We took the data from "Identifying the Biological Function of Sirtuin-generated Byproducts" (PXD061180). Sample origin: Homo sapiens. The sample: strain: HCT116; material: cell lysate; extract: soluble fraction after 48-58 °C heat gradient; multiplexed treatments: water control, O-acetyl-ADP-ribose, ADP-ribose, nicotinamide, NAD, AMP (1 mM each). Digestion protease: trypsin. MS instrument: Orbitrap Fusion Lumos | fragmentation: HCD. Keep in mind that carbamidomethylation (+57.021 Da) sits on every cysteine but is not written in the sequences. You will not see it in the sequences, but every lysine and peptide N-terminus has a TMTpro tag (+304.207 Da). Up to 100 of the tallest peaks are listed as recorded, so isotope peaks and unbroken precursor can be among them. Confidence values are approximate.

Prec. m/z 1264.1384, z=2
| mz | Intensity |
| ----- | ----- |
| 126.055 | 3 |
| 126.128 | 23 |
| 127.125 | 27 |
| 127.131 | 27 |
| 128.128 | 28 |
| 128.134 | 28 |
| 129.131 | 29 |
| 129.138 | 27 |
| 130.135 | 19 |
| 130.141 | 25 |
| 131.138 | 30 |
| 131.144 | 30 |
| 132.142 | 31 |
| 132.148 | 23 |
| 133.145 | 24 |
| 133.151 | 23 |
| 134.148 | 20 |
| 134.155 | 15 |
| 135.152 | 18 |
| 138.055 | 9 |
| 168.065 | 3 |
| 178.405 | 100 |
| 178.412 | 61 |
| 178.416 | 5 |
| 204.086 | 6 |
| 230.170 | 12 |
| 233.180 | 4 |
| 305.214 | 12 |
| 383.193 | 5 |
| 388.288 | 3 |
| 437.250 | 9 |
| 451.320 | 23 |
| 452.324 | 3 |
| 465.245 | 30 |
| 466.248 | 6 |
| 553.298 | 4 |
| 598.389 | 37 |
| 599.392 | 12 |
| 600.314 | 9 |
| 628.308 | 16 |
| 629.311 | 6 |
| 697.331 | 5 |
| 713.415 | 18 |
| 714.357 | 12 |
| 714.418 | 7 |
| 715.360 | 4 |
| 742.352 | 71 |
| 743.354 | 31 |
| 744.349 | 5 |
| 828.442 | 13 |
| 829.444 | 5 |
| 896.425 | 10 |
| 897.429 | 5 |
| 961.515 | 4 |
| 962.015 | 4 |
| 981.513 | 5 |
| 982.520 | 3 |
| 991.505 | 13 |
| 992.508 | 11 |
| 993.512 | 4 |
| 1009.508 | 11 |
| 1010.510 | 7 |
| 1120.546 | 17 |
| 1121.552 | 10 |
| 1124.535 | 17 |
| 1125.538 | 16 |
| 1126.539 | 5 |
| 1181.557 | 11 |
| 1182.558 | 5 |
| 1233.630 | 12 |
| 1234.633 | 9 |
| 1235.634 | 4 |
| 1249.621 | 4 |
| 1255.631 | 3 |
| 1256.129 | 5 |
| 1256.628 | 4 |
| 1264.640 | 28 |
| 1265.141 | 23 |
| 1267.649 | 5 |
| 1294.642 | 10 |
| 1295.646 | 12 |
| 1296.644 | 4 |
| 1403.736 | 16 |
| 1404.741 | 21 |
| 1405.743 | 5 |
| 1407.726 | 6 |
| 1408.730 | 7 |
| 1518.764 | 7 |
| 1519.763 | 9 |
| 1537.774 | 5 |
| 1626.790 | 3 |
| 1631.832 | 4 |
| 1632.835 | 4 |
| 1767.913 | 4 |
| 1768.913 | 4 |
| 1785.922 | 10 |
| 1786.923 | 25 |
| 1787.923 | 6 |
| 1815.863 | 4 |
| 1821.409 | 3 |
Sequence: CYNPGLDGIIEYDDFK [almost certain, 99%]
Modified residues: only the fixed ones
Elemental formula: C102[13C]14H173N21[15N]4O35S
Calculated monoisotopic mass: 2526.2598 Da
Mass error: +1.0 ppm
Share of listed intensity explained: 76%
Cleavages seen: 14 of 15
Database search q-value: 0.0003
Species: Homo sapiens
Observed mass: 2526.262 Da
Cleavage: one end was not made by the enzyme
Marked peaks:
m/z 126.128: reporter
m/z 127.125: reporter
m/z 127.131: reporter
m/z 128.128: reporter
m/z 128.134: reporter
m/z 129.131: reporter
m/z 129.138: reporter
m/z 130.135: reporter
m/z 130.141: reporter
m/z 131.138: reporter
m/z 131.144: reporter
m/z 132.142: reporter
m/z 132.148: reporter
m/z 133.145: reporter
m/z 133.151: reporter
m/z 134.148: reporter
m/z 134.155: reporter
m/z 135.152: reporter
m/z 305.214: intact tag
m/z 383.193: internal-PGLD
m/z 437.250: a1
m/z 451.320: y1
m/z 452.324: y1 M+1
m/z 465.245: b1
m/z 466.248: b1 M+1
m/z 553.298: internal-PGLDGI
m/z 598.389: y2
m/z 599.392: y2 M+1
m/z 600.314: a2
m/z 628.308: b2
m/z 629.311: b2 M+1
m/z 713.415: y3
m/z 714.357: a3
m/z 714.418: y3 M+1
m/z 715.360: a3 M+1
m/z 742.352: b3
m/z 743.354: b3 M+1
m/z 828.442: y4
m/z 829.444: y4 M+1
m/z 896.425: b5
m/z 897.429: b5 M+1
m/z 981.513: a6
m/z 982.520: a6 M+1
m/z 991.505: y5
m/z 992.508: y5 M+1
m/z 993.512: y5 M+2
m/z 1009.508: b6
m/z 1010.510: b6 M+1
m/z 1120.546: y6
m/z 1121.552: y6 M+1
m/z 1124.535: b7
m/z 1125.538: b7 M+1
m/z 1126.539: b7 M+2
m/z 1181.557: b8
m/z 1182.558: b8 M+1
m/z 1233.630: y7
m/z 1234.633: y7 M+1
m/z 1235.634: y7 M+2
m/z 1255.631: prec-NH3++
m/z 1256.129: prec-NH3++ M+1
m/z 1256.628: prec-NH3++ M+2
m/z 1294.642: b9
m/z 1295.646: b9 M+1
m/z 1296.644: b9 M+2
m/z 1403.736: y9
m/z 1404.741: y9 M+1
m/z 1405.743: y9 M+2
m/z 1407.726: b10
m/z 1408.730: b10 M+1
m/z 1518.764: y10
m/z 1519.763: y10 M+1
m/z 1767.913: y13-H2O
m/z 1768.913: y13-H2O M+1
m/z 1785.922: y13